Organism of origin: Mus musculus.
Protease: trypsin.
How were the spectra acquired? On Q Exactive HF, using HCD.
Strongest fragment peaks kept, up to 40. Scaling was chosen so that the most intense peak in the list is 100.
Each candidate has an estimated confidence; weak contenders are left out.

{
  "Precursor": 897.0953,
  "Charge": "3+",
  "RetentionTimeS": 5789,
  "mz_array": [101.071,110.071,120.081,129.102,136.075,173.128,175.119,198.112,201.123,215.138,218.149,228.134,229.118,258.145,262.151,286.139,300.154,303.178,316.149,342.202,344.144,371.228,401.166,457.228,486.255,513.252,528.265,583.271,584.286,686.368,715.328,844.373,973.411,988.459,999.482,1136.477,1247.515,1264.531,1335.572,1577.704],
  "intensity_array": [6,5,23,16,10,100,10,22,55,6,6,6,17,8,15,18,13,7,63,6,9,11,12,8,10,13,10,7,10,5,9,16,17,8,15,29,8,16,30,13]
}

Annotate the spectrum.
a2 at 173.13 | b3 at 316.15 | b2 at 201.12 | y11 at 1335.57 | y9 at 1136.48 | int(LDG) at 286.14 | int(LD) at 229.12 | y8 at 973.41 | y7 at 844.37 | y10 at 1264.53 | y2 at 262.15 | y12 at 1577.70 | y4 at 513.25 | int(IAD) at 300.15 | int(DLDG) at 401.17 | int(ADVK(+114.03)) at 528.27 | imm Y at 136.08 | y5 at 584.29 | y1 at 175.12 | y6 at 715.33 | int(DLD) at 344.14 | int(DVK(+114.03)) at 457.23 | y16^2 at 988.46 | y10-NH3 at 1247.52 | b6-H2O at 583.27 | int(VK(+114.03)) at 342.20 | imm Q at 101.07 | imm H at 110.07

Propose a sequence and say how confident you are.
SLDLDGIIADVK(+114.03)AQYEEMANHSR
Estimated confidence: good, 90%

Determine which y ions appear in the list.
y1, y2, y4, y5, y6, y7, y8, y9, y10, y11, y12 and y16.

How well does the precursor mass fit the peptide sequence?
The mass error is -2.2 ppm, as the calculated m/z is 897.0973.

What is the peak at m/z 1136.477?
m/z: 1136.477 | Ion: y9 | Description: the last 9 residues (YEEMANHSR), charge 1+

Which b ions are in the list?
b2 and b3.